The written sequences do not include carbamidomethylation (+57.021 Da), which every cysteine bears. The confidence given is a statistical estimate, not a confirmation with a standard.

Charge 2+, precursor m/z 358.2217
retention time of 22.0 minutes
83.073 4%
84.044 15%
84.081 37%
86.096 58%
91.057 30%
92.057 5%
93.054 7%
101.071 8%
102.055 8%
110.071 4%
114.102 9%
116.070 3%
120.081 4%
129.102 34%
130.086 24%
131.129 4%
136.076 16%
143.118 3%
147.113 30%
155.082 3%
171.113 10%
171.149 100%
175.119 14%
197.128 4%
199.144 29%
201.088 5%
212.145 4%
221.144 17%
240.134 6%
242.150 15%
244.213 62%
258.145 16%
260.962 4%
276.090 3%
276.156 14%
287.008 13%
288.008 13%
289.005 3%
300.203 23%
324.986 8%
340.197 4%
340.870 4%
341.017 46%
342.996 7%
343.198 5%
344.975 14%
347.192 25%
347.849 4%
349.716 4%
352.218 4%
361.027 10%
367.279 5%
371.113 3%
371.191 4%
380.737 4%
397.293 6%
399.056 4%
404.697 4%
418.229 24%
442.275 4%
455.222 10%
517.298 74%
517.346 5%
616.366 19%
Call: VVVAAEK [confident, 99%]
Mods: none
Elemental formula: C32H58N8O10
Theoretical neutral mass: 714.4276 Da
Precursor mass error: +1.8 ppm
Observed mass: 714.429 Da
Order taken from the database: none
Fragment annotation: imm. E-H2O 84.04; imm. K-NH3 84.08; imm. E 102.06; y1-H2O 129.10; y1-NH3 130.09; y1 147.11; a2 171.15; b2 199.14; int(VAA) 242.15; y2-H2O 258.15; y2 276.16; y3 347.19; int(VAAE) 371.19; y4 418.23; y5 517.30; y6 616.37

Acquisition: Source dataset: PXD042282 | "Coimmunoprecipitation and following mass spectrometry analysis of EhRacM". Taxon: Entamoeba histolytica HM-1:IMSS. Sample conditions: strain: HM-1:IMSS; material: trophozoites; genotype: empty vector (pEhEx-HA mock); treatment: DSP crosslinking; medium: BIS medium; extract: anti-HA co-immunoprecipitation eluate. For digestion, trypsin was used. MS/MS acquired on Orbitrap Fusion Lumos.